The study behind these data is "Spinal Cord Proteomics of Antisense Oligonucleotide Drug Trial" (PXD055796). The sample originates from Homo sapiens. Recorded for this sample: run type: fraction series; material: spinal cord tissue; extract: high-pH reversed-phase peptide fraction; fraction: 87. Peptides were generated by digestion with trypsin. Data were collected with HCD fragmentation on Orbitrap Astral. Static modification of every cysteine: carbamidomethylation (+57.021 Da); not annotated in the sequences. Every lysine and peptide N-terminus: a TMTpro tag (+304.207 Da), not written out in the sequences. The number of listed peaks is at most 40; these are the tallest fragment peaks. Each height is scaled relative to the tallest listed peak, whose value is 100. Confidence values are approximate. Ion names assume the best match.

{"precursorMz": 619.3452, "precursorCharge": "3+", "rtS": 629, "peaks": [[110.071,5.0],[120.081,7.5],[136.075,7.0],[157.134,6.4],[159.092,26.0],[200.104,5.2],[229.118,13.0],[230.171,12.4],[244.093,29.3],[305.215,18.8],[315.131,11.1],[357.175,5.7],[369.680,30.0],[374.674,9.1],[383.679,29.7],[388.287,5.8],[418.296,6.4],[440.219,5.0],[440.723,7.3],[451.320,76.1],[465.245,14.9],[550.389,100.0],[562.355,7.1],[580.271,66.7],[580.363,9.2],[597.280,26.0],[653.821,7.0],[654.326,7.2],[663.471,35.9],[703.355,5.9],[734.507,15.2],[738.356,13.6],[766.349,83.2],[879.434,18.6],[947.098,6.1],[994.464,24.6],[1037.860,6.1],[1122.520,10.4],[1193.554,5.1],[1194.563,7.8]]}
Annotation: 451.320: y1 +K, 550.389: y2 +V, 663.471: y3 +I, 734.507: y4 +A, 465.245: b1 +C, 580.271: b2 +D, 766.349: b3 +W, 879.434: b4 +I, 994.464: b5 +D, 1122.520: b6 +Q, 1193.554: b7 +A, 738.356: a3, 200.104: internal QA, 229.118: internal ID, 244.093: internal DQ, 315.131: internal DQA, 357.175: internal IDQ, 159.092: imm(W), 305.215: tag ion
Likeliest peptide: CDWIDQAIVK (prob. 99%)
Molecular formula: C71[13C]14H136N16[15N]4O23S
Calculated mass: 1855.0159 Da
Intensity explained: 73%
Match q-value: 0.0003
Protein: Dystonin (DST, Q03001)
Residues the ladder does not order: none